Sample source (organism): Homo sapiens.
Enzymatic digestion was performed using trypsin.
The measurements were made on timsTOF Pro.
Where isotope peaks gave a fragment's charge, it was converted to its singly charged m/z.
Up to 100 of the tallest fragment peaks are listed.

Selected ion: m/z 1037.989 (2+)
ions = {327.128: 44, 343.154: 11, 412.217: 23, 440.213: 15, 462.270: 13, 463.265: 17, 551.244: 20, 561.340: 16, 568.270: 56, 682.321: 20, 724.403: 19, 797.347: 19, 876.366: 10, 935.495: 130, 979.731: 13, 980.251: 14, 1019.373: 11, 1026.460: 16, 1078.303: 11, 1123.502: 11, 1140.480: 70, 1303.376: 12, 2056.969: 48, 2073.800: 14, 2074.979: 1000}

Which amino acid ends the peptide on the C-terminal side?
Arginine, symbol R.

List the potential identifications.
1. PDNLQGGDDLDPNYVLSSR (near certain)

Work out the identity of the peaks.
327.128 [b3], 412.217 [a4], 440.213 [b4], 462.270 [y4], 551.244 [b5-NH3], 561.340 [y5], 568.270 [b5], 682.321 [b7], 724.403 [y6], 797.347 [b8], 935.495 [y8], 1140.480 [b11], 2074.979 [prec]

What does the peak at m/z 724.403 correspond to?
m/z 724.403 represents y6, namely the last 6 residues (YVLSSR), charge 1+.

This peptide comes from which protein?
Creatine kinase B-type (CKB, P12277), residues 112 to 130.